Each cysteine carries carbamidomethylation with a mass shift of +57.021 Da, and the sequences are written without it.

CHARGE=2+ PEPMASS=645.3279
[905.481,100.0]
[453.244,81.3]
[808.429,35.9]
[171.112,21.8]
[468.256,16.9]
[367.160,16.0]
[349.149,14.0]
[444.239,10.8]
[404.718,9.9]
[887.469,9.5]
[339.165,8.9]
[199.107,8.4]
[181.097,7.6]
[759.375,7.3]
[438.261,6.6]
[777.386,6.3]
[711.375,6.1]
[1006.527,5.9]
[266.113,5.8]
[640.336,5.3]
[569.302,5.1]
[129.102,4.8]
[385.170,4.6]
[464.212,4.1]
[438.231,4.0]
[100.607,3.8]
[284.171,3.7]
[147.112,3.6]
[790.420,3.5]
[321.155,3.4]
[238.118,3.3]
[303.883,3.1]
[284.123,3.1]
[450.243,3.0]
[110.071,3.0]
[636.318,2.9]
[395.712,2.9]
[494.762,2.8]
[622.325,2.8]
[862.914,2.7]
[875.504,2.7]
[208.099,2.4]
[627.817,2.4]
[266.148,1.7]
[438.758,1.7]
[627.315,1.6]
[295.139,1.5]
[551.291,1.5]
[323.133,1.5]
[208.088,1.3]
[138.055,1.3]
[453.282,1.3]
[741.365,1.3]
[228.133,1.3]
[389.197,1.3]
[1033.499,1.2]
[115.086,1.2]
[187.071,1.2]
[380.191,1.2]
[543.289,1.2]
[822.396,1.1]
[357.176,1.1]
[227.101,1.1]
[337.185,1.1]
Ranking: {"EGPTPPAATPSHK": 0.99}
Chemical formula: C56H88N16O19; Explained intensity: 82%; Cleavages seen: 10 of 12; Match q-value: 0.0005; Source protein: Nascent polypeptide-associated complex subunit alpha, muscle-specific form (NACA, E9PAV3); Residues: 1367-1379; Order not fixed by the main ion series: E1-G2, P10-S11
Assignments: 905.481 y9 | 453.244 y9(2+) | 808.429 y8 | 171.112 internal-PT-28 | 468.256 y4 | 367.160 b4-18 | 444.239 y9-18(2+) | 404.718 y8(2+) | 887.469 y9-18 | 199.107 internal-PT | 181.097 internal-PT-18 | 711.375 y7 | 1006.527 y10 | 266.113 b3-18 | 640.336 y6 | 569.302 y5 | 129.102 y1-18 | 385.170 b4 | 464.212 b5-18 | 438.231 internal-PPAAT | 284.171 y2 | 147.112 y1 | 790.420 y8-18 | 284.123 b3 | 450.243 y4-18 | 110.071 H immonium | 636.318 prec-18(2+) | 395.712 y8-18(2+) | 494.762 y10-18(2+) | 622.325 y6-18 | 266.148 internal-PPA | 551.291 y5-18 | 187.071 b2 | 543.289 y11-18(2+) | 822.396 b9 | 357.176 a4 | 337.185 internal-PPAA

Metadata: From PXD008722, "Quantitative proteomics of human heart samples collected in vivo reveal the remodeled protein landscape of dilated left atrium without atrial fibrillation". Organism(s): Homo sapiens. The sample: material: right atrium biopsy; clinical group: mitral valve regurgitation; fraction: 1. Peptides were generated by digestion with trypsin. The peptide ions were fragmented by HCD; the mass spectrometer was Q Exactive.